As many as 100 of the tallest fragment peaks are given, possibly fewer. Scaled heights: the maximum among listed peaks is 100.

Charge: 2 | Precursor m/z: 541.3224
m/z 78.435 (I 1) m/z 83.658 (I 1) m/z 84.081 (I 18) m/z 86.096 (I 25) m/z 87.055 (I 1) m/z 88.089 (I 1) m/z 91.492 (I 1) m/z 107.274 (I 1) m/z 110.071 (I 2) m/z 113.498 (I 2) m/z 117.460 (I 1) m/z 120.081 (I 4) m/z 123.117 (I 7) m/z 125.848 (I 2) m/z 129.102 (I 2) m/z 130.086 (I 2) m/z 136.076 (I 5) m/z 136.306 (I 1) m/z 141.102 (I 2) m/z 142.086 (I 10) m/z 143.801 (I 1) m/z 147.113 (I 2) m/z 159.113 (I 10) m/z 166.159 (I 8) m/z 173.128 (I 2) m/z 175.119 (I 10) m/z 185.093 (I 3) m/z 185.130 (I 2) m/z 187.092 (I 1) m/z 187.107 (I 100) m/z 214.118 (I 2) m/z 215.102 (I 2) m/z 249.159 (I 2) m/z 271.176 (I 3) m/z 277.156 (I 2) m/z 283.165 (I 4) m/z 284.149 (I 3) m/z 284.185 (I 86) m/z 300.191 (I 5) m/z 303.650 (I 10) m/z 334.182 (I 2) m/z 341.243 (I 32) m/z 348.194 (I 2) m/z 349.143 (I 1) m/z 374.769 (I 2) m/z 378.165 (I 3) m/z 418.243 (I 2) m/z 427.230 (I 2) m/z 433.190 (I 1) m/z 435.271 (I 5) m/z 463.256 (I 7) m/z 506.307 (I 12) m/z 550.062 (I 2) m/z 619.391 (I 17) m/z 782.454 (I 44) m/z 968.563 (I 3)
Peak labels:
mz,ion
175.119,y1+
435.271,y3+
506.307,y4+
619.391,y5+
782.454,y6+
968.563,y7+
300.191,b2+
463.256,b3+
271.176,y2-NH3+
418.243,y3-NH3+
283.165,b2-NH3+
348.194,int YLA
86.096,L/I immonium
120.081,F immonium
136.076,Y immonium
Best hit: LK[Carboxymethyl]YLAFLR
Match probability: 75%
Other possibilities: something unlisted [25%]
Neutral mass: 1080.630 Da

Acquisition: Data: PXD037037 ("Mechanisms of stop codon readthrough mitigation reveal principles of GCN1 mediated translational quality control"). The study covers Caenorhabditis elegans and Homo sapiens. The digestion used trypsin. Instrument: Q Exactive HF; fragmentation: HCD.